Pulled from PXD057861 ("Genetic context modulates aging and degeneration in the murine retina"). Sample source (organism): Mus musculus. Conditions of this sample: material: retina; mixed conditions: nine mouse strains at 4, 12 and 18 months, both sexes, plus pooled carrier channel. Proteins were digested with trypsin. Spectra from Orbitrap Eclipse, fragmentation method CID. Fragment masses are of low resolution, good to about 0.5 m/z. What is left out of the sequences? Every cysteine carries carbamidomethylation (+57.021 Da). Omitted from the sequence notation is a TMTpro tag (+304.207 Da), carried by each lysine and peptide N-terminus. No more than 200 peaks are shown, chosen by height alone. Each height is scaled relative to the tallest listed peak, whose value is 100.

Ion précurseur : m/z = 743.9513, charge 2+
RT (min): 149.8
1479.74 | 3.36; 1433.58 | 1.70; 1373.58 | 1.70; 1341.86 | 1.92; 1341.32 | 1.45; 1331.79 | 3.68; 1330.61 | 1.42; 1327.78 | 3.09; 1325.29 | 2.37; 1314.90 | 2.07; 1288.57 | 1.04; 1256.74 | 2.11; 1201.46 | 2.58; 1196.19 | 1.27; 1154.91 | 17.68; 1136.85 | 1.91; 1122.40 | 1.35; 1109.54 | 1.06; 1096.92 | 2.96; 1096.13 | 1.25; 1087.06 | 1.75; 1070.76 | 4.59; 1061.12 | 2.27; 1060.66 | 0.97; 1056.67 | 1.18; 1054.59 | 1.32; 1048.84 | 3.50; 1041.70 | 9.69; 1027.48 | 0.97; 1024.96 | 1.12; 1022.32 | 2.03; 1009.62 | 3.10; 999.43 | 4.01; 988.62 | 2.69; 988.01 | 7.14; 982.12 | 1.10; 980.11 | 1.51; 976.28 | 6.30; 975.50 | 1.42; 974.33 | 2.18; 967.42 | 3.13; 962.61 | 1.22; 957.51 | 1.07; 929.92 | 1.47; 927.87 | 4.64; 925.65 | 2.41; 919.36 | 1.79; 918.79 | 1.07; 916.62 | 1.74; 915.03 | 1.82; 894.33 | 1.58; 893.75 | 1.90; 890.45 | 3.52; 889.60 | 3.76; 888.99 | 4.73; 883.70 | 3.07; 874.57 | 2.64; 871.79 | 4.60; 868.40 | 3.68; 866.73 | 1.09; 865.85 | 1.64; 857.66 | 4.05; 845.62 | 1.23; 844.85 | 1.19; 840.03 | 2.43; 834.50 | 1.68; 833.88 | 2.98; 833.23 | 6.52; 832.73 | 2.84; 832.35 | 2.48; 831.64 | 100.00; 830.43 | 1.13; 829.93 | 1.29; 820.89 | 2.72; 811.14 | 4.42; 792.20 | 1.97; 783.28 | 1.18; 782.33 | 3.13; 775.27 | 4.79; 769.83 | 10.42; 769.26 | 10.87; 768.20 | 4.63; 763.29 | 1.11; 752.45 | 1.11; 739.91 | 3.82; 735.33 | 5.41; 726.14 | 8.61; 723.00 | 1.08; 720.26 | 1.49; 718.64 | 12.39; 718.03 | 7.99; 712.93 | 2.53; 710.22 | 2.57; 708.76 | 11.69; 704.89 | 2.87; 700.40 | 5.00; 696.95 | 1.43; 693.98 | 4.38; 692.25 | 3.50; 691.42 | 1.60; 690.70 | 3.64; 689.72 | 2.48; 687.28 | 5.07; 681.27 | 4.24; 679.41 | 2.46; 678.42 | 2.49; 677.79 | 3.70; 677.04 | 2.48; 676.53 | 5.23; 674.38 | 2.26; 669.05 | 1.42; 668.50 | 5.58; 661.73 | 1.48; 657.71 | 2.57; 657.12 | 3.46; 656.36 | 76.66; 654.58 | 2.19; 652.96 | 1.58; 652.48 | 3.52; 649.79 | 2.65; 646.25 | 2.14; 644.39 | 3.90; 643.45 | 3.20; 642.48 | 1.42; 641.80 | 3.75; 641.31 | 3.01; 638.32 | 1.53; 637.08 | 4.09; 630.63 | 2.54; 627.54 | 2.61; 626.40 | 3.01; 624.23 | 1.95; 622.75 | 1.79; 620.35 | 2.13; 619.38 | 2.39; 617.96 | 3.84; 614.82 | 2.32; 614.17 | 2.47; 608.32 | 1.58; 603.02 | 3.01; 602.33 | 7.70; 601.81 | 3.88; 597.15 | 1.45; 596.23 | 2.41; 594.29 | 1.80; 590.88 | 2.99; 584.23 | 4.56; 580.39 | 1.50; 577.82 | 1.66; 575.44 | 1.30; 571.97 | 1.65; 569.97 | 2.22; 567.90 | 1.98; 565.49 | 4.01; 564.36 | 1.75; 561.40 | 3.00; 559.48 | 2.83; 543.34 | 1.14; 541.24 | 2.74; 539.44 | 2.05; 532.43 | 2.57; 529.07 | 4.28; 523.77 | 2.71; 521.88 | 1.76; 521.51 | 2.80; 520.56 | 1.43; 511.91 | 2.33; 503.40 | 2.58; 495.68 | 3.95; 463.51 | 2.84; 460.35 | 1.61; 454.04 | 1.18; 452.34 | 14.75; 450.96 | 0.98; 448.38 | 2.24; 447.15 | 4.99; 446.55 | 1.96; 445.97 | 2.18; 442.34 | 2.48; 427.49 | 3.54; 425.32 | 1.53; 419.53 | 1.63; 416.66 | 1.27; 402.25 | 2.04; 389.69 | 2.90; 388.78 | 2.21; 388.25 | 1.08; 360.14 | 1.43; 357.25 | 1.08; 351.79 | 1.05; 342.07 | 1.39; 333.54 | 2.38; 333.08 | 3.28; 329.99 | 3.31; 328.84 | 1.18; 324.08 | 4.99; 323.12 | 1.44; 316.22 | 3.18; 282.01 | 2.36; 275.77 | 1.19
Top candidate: SQVVIPILQW (confidence 99%)
Modifications: only the fixed ones
Molecular formula: C65[13C]7H116N14[15N]2O17
Theoretical neutral mass: 1485.8880 Da
Intensity explained: 33%
Cleavages seen: 6 of 9
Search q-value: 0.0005
Source protein: Transportin-3 (Tnpo3, Q6P2B1)
Residues: 770-779
Observed mass: 1485.888 Da
Cleavage: one end was not made by the enzyme
Order not shown by the fragments: S1-V3, Q9-W10
Annotated peaks:
- y2+, 333.08
- y4+, 559.48
- y5+, 656.36
- y6+, 769.26
- b3+, 619.38
- b4+, 718.64
- b5+, 831.64
- b7+, 1041.70
- b8+, 1154.91
- y2-NH3+, 316.22
- b2-NH3+, 503.40
- b3-NH3+, 602.33